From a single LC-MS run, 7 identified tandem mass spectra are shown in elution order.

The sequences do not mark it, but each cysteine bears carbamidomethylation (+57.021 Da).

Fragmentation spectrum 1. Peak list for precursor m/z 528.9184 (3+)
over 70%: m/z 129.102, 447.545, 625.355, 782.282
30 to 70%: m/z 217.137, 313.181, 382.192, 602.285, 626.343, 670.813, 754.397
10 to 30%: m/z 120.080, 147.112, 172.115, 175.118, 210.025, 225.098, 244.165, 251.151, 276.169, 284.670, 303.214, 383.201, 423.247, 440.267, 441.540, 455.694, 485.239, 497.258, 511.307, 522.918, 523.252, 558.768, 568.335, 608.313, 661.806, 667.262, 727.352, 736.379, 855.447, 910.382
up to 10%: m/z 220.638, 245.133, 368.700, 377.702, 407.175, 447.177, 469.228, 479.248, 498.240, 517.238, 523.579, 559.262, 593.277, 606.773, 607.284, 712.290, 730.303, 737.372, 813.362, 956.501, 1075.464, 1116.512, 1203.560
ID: MLHACTSEGSAHRK (prob. 98%)
Formula: C63H105N23O21S2 | Monoisotopic mass: 1583.7297 Da | Precursor error: +2.3 ppm | Protein match: Hepatocyte growth factor activator serine protease (HGFAC, Q04756)
Annotated peaks: {"129.10": "y1-H2O", "147.11": "y1", "217.14": "a2", "220.64": "y3^2+", "245.13": "b2", "303.21": "y2", "382.19": "b3", "423.25": "y3-NH3", "440.27": "y3", "447.55": "y12^3+", "485.24": "y13^3+", "511.31": "y4", "522.92": "parent-H2O^3+", "523.25": "parent-NH3^3+", "593.28": "y11-H2O^2+", "602.29": "y11^2+", "661.81": "y12-H2O^2+", "670.81": "y12^2+", "727.35": "y13^2+", "1203.56": "y11"}

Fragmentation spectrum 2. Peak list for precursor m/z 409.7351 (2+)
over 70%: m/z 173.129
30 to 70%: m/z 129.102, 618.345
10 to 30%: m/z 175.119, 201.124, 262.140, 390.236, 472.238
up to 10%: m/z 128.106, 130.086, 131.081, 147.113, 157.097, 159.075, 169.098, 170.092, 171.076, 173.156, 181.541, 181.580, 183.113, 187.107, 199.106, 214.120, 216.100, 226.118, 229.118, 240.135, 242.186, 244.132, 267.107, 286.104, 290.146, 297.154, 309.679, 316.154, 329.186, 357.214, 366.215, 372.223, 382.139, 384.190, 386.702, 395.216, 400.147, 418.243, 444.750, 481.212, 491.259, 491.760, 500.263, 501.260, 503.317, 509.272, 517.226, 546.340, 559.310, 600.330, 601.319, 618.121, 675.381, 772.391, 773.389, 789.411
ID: SIDLKDK (prob. 99%)
Formula: C35H63N9O13 | Monoisotopic mass: 817.4545 Da | Precursor error: +1.4 ppm
Annotated peaks: {"129.10": "y1-H2O", "130.09": "y1-NH3", "147.11": "y1", "173.13": "a2", "183.11": "b2-H2O", "201.12": "b2", "229.12": "internal ID", "242.19": "internal LK", "244.13": "y2-H2O", "262.14": "y2", "309.68": "y5^2+", "316.15": "b3", "357.21": "y6-H2O^2+", "366.22": "y6^2+", "372.22": "y3-H2O", "390.24": "y3", "472.24": "internal DLKD", "503.32": "y4", "600.33": "y5-H2O", "601.32": "y5-NH3", "618.35": "y5"}
Another precursor seems to contribute: VGGTSDVEVNEKKDR, charge 4, m/z 408.96; its peaks: b2 157.10, y1 175.12, b3 214.12, y2 290.15, y3 418.24, b6 517.23, y4 546.34, y5 675.38

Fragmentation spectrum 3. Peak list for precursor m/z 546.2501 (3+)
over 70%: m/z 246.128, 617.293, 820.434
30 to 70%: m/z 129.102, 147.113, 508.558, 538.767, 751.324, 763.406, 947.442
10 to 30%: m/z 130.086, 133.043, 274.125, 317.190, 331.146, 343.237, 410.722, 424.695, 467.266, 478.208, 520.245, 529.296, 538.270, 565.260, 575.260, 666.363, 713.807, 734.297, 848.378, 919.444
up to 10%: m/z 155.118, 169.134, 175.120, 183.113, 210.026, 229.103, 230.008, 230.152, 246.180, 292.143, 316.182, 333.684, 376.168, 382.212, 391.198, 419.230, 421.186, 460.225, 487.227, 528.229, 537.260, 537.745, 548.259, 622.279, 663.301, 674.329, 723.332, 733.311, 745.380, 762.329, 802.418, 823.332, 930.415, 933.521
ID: LPM[Oxidation]NKDVCDEGNTK (prob. 90%)
Formula: C65H109N19O26S2 | Monoisotopic mass: 1635.7233 Da | Precursor error: +3.2 ppm | Protein match: Vitamin D-binding protein (GC, Q3MHN5)
Annotated peaks: {"129.10": "y1-H2O", "130.09": "y1-NH3", "133.04": "imm(C(cam))", "147.11": "y1", "230.15": "y2-H2O", "419.23": "y4", "508.56": "y13^3+", "548.26": "y5", "663.30": "y6", "713.81": "y12^2+", "762.33": "y13^2+", "823.33": "y7"}

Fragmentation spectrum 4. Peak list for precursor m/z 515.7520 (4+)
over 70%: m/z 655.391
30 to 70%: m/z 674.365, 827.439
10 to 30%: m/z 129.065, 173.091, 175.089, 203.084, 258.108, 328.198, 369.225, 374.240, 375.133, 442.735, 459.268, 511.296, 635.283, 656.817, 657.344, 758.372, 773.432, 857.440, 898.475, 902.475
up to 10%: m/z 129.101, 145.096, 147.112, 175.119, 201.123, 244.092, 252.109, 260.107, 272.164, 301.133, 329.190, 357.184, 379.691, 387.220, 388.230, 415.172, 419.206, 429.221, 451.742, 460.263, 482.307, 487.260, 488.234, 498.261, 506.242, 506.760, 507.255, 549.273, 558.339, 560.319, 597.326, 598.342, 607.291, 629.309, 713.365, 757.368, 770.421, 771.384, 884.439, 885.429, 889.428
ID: RFDSELSQAHEEAQREK (prob. 90%)
Formula: C85H134N28O32 | Monoisotopic mass: 2058.9719 Da | Precursor error: +3.4 ppm | Protein match: Unconventional myosin-XVIIIa (MYO18A, Q92614)
Annotated peaks: {"147.11": "y1", "419.21": "b3", "488.23": "b4-H2O", "506.24": "b4", "549.27": "y9^2+", "560.32": "y4", "607.29": "a5", "635.28": "b5", "656.82": "y11^2+", "713.37": "y12^2+", "889.43": "y7"}
Another precursor seems to contribute: MAGDPVANVR, charge 2, m/z 515.26; its peaks: y1 175.12, b2 203.08, b3 260.11, b4 375.13, y3 388.23, y4 459.27, y5 558.34, y6 655.39, y7 770.42, y8 827.44, y9 898.48

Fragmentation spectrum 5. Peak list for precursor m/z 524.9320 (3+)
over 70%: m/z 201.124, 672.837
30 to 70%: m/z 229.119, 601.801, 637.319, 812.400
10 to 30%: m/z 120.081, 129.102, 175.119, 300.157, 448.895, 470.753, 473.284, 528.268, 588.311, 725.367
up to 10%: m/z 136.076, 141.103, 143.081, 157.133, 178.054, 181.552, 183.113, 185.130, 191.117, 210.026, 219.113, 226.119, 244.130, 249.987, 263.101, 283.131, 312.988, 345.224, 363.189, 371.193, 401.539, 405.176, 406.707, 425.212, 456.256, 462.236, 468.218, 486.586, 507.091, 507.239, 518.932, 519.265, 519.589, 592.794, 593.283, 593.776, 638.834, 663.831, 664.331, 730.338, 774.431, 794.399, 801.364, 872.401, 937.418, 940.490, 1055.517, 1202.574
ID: DLAAFDKSHDQAVR (prob. 99%)
Formula: C67H105N21O23 | Monoisotopic mass: 1571.7692 Da | Precursor error: +3.1 ppm | Protein match: Leukotriene A-4 hydrolase (LTA4H, P09960)
Annotated peaks: {"120.08": "imm(F)", "143.08": "internal AA", "157.13": "internal LA-CO", "175.12": "y1", "185.13": "internal LA", "191.12": "internal AF-CO", "201.12": "a2", "219.11": "internal AF", "229.12": "b2", "244.13": "internal DK", "263.10": "internal FD", "300.16": "b3", "345.22": "y3", "363.19": "y6^2+", "371.19": "b4", "405.18": "internal AAFD", "406.71": "y7^2+", "425.21": "y11^3+", "448.90": "y12^3+", "456.26": "y4-NH3", "462.24": "y8-NH3^2+", "468.22": "internal DKSH", "470.75": "y8^2+", "473.28": "y4", "486.59": "y13^3+", "518.93": "parent-H2O^3+", "528.27": "y9^2+", "588.31": "y5", "592.79": "y10-H2O^2+", "593.28": "y10-NH3^2+", "601.80": "y10^2+", "637.32": "y11^2+", "663.83": "y12-H2O^2+", "664.33": "y12-H2O^2+ isotope", "672.84": "y12^2+", "725.37": "y6", "794.40": "y7-H2O", "812.40": "y7", "940.49": "y8", "1055.52": "y9"}

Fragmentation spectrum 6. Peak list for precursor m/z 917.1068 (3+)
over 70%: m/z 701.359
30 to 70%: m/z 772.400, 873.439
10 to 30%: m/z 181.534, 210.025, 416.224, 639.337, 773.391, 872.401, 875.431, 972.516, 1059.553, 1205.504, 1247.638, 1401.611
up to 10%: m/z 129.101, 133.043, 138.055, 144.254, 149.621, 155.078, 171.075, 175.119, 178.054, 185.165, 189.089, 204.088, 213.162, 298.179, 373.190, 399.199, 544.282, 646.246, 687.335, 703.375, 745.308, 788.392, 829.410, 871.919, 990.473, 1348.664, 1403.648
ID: VLCCETPKGCPVTSTSVTAPSTPSGR (prob. 90%)
Formula: C112H189N33O41S3 | Monoisotopic mass: 2748.2881 Da | Precursor error: +3.8 ppm | Protein match: Mucin-5AC (MUC5AC, P98088)
Annotated peaks: {"133.04": "imm(C(cam))", "171.08": "internal TS-H2O", "175.12": "y1", "185.17": "a2", "189.09": "internal TS", "213.16": "b2", "298.18": "internal PVT", "373.19": "b3", "399.20": "y4-NH3", "416.22": "y4", "701.36": "y7", "745.31": "b6-H2O", "772.40": "y8", "873.44": "y9", "972.52": "y10", "1059.55": "y11", "1205.50": "b10", "1247.64": "y13", "1348.66": "y14", "1401.61": "b12"}

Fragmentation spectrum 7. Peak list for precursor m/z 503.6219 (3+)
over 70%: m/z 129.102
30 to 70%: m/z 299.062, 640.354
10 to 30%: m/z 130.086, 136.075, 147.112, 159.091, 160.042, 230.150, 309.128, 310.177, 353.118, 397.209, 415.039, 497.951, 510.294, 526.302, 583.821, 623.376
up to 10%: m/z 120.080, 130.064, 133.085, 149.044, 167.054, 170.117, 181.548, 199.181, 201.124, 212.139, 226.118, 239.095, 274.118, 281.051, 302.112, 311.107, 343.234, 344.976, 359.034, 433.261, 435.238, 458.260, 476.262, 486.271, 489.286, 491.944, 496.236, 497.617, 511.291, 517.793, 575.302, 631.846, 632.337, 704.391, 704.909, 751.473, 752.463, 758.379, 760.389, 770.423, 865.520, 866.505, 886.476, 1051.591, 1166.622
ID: TKIDWNKILSYK (prob. 99%)
Formula: C71H113N17O19 | Monoisotopic mass: 1507.8399 Da | Precursor error: +2.7 ppm
Annotated peaks: {"129.10": "y1-H2O", "130.09": "y1-NH3", "136.08": "imm(Y)", "147.11": "y1", "159.09": "imm(W)", "201.12": "internal LS", "212.14": "b2-H2O", "230.15": "b2", "274.12": "internal DW-CO", "302.11": "internal DW", "310.18": "y2", "343.23": "b3", "397.21": "y3", "433.26": "y7^2+", "458.26": "b4", "497.62": "parent-H2O^3+", "497.95": "parent-NH3^3+", "510.29": "y4", "517.79": "y8-NH3^2+", "526.30": "y8^2+", "575.30": "y9-NH3^2+", "583.82": "y9^2+", "623.38": "y5", "631.85": "y10-NH3^2+", "640.35": "y10^2+", "751.47": "y6", "758.38": "b6", "865.52": "y7", "886.48": "b7", "1051.59": "y8", "1166.62": "y9"}

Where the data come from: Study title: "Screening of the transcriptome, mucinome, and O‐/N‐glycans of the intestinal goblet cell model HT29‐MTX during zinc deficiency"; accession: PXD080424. The sample comes from Homo sapiens. Peptides were produced with trypsin as the protease. Spectra were acquired by HCD fragmentation; the instrument was Orbitrap Eclipse.